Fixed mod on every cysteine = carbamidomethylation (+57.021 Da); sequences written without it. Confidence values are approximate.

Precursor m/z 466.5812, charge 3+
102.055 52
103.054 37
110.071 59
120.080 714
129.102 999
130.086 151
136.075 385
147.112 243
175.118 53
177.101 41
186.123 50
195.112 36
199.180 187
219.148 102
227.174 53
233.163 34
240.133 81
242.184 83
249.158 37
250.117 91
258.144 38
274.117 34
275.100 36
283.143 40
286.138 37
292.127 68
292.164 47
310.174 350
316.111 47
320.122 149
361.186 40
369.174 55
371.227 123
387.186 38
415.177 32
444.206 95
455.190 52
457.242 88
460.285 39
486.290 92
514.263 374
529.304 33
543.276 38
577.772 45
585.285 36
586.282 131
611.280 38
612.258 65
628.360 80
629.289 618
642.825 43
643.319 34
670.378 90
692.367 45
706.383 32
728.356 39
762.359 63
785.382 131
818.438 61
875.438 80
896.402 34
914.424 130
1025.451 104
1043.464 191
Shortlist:
  ILKEEGVN(+0.98)GFYK [almost certain, 99%]
Mods: deamidation on N8
Chemical formula: C65H100N14O20
Precursor neutral mass: 1396.722 Da
Stretches of unproven order: none
Marked peaks: y1-H2O at 129.102; imm F at 120.080; y5 at 629.289; imm Y at 136.075; y4 at 514.263; y2 at 310.174; y1 at 147.112; y9 at 1043.464; a2 at 199.180; y1-NH3 at 130.086; int(N(+0.98)GF) at 320.122; y10^2 at 586.282; y7 at 785.382; y8 at 914.424; int(LKE) at 371.227; y9-H2O at 1025.451; int(KEEG) at 444.206; b6 at 670.378; y3 at 457.242; int(LK) at 242.184; int(KE-H2O) at 240.133; y5-NH3 at 612.258; int(KEE-H2O) at 369.174; b2 at 227.174; imm E at 102.055; y2-H2O at 292.164; int(EEG) at 316.111; y10-NH3^2 at 577.772; y11^2 at 642.825; y6 at 728.356; int(KE) at 258.144; int(KEE) at 387.186; int(EGV) at 286.138; int(EEGV) at 415.177

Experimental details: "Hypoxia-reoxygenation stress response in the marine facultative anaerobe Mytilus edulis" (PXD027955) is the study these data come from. Species of origin: Mytilus edulis. Recorded for this sample: material: digestive gland mitochondria; extract: phosphoprotein enrichment; treatment: normoxic control. The sample was digested using trypsin. For these measurements the instrument was Q Exactive.